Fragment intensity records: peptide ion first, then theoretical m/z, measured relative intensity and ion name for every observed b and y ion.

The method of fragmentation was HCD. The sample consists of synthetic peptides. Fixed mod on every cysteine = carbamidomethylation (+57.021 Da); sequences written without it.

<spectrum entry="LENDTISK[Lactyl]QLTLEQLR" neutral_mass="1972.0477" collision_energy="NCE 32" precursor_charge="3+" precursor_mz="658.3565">
<MZ>759.44 872.52 545.30 175.12 416.26 243.13 1000.58 573.25 686.34 472.20 288.20 773.37 357.18 1287.73 1200.69 1101.54 930.49 380.22 436.76 714.88 751.43 843.43 973.48 644.37 600.85 1400.81 1315.67</MZ>
<abundance>100 50 47 33 32 28 23 20 20 10 8 6 6 3 3 3 2 2 2 2 1 1 1 1 1 1 1</abundance>
<ann>"y(6)" "y(7)" "y(4)" "y(1)" "y(3)" "b(2)" "y(8)" "b(5)" "b(6)" "b(4)" "y(2)" "b(7)" "b(3)" "y(10)" "y(9)" "b(9)" "y(15)++" "y(6)++" "y(7)++" "b(12)++" "y(12)++" "b(14)++" "b(8)" "y(10)++" "y(9)++" "y(11)" "b(11)"</ann>
</spectrum>

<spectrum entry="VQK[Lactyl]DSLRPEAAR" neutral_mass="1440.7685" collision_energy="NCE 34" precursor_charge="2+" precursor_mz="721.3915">
<MZ>450.25 450.26 175.12 543.29 317.19 1267.66 1125.59 428.25 899.49 899.51 228.13 1196.63 671.86 246.16 1214.65 699.39</MZ>
<abundance>100 100 49 41 30 23 22 20 19 19 18 8 6 4 4 3</abundance>
<ann>"b(7)++" "y(8)++" "y(1)" "y(5)" "y(3)" "b(11)" "b(9)" "b(3)" "b(7)" "y(8)" "b(2)" "b(10)" "y(11)++" "y(2)" "y(10)" "y(6)"</ann>
</spectrum>

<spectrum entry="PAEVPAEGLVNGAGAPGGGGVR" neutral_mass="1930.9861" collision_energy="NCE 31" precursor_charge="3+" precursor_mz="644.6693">
<MZ>599.33 300.17 175.12 727.38 298.14 694.34 751.36 169.10 855.44 864.45 397.21 502.27 969.49 591.32 428.23 565.30 798.42 684.35 670.36 485.25 768.40 494.26 963.51 445.25 388.23 1238.66 1068.55 619.83 1077.56 1181.64</MZ>
<abundance>100 82 52 44 33 29 26 22 22 21 21 17 15 14 13 12 10 8 8 8 5 5 4 3 3 2 1 1 1 1</abundance>
<ann>"y(7)" "y(7)++" "y(1)" "y(9)" "b(3)" "b(7)" "b(8)" "b(2)" "y(11)" "b(9)" "b(4)" "y(6)" "y(12)" "y(14)++" "y(11)++" "b(6)" "y(10)" "y(16)++" "y(8)" "y(12)++" "y(18)++" "b(5)" "b(10)" "y(5)" "y(4)" "y(15)" "y(13)" "y(15)++" "b(11)" "y(14)"</ann>
</spectrum>

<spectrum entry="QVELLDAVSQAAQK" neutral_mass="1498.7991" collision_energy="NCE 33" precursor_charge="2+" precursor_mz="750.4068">
<MZ>357.18 1030.55 917.47 1143.64 470.26 545.30 417.25 147.11 583.34 1154.61 275.17</MZ>
<abundance>100 45 40 32 25 13 10 10 6 3 2</abundance>
<ann>"b(3)" "y(10)" "y(9)" "y(11)" "b(4)" "y(5)" "y(4)" "y(1)" "b(5)" "b(11)" "y(2)"</ann>
</spectrum>

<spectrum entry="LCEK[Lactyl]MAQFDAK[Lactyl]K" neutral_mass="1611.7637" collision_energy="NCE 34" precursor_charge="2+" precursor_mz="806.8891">
<MZ>879.46 1010.50 347.23 1339.66 680.36 418.27 1210.61 533.29 808.42 147.11</MZ>
<abundance>100 92 62 56 52 48 43 32 32 29</abundance>
<ann>"y(7)" "y(8)" "y(2)" "y(10)" "y(5)" "y(3)" "y(9)" "y(4)" "y(6)" "y(1)"</ann>
</spectrum>

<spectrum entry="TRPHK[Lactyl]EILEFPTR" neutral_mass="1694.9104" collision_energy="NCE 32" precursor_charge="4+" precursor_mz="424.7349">
<MZ>373.22 467.76 411.22 588.82 175.12 524.30 187.11 276.17 662.36 355.21 520.29 492.27 821.43 258.16 934.51 480.26 649.33 762.41 260.65 1047.59 381.71 692.38</MZ>
<abundance>100 66 60 47 40 28 24 14 13 11 11 9 8 8 6 3 2 1 1 1 1 1</abundance>
<ann>"y(3)" "b(7)++" "b(6)++" "b(9)++" "y(1)" "b(8)++" "y(3)++" "y(2)" "b(10)++" "b(3)" "y(4)" "b(4)" "b(6)" "b(2)" "b(7)" "y(11)+++" "y(5)" "y(6)" "y(4)++" "b(8)" "y(6)++" "b(5)"</ann>
</spectrum>

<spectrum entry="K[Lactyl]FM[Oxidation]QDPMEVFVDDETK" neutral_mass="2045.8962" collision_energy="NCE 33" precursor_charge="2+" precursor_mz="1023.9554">
<MZ>1309.60 853.39 607.26 348.19 495.23 706.33 952.46 738.31 492.23 1424.62 248.16 1081.50 377.20 147.11 1212.55 623.29 1552.68 966.41</MZ>
<abundance>100 56 49 43 32 28 27 22 21 20 20 18 9 8 7 7 5 4</abundance>
<ann>"y(11)" "y(7)" "y(5)" "b(2)" "b(3)" "y(6)" "y(8)" "b(5)" "y(4)" "y(12)" "y(2)" "y(9)" "y(3)" "y(1)" "y(10)" "b(4)" "y(13)" "b(7)"</ann>
</spectrum>

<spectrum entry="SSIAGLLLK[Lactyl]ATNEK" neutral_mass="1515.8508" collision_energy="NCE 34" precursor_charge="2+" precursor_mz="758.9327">
<MZ>875.48 988.57 1158.67 762.40 562.28 1229.71 491.25 288.16 390.20 1101.65 359.19 147.11 529.30 276.16 416.21 175.07 642.38</MZ>
<abundance>100 98 88 88 79 65 61 39 32 23 21 17 14 12 12 12 7</abundance>
<ann>"y(7)" "y(8)" "y(10)" "y(6)" "y(5)" "y(11)" "y(4)" "b(3)" "y(3)" "y(9)" "b(4)" "y(1)" "b(6)" "y(2)" "b(5)" "b(2)" "b(7)"</ann>
</spectrum>

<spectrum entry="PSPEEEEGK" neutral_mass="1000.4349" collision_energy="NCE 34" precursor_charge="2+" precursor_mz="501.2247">
<MZ>204.13 147.11 591.26 333.18 462.22 282.14 185.09</MZ>
<abundance>100 79 39 24 19 11 3</abundance>
<ann>"y(2)" "y(1)" "y(5)" "y(3)" "y(4)" "b(3)" "b(2)"</ann>
</spectrum>